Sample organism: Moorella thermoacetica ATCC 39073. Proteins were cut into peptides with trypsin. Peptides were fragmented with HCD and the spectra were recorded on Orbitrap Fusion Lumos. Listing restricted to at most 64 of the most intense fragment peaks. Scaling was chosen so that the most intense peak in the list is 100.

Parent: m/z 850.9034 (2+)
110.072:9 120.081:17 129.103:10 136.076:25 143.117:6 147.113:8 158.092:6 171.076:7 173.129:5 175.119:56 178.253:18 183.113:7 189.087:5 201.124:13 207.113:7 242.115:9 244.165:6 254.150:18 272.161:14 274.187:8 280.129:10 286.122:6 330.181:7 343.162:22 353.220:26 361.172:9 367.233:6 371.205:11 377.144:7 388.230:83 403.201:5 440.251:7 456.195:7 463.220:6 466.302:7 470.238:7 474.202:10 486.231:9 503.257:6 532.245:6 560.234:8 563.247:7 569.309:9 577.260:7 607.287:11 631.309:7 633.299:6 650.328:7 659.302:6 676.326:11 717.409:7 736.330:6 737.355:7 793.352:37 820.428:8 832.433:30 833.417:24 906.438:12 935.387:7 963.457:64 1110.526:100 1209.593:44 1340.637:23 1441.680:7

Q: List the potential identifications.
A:
1. STATMVFGLGETMAER, probability 0.99

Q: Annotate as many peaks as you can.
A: 175.119 -> y(1), 607.287 -> y(5), 736.330 -> y(6), 793.352 -> y(7), 906.438 -> y(8), 963.457 -> y(9), 1110.526 -> y(10), 1209.593 -> y(11), 1340.637 -> y(12), 1441.680 -> y(13), 189.087 -> b(2), 361.172 -> b(4), 158.092 -> y(1)-17, 171.076 -> b(2)-18, 242.115 -> b(3)-18, 343.162 -> b(4)-18, 474.202 -> b(5)-18, 403.201 -> internal ATMV, 120.081 -> Imm-F

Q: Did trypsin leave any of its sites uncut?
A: None.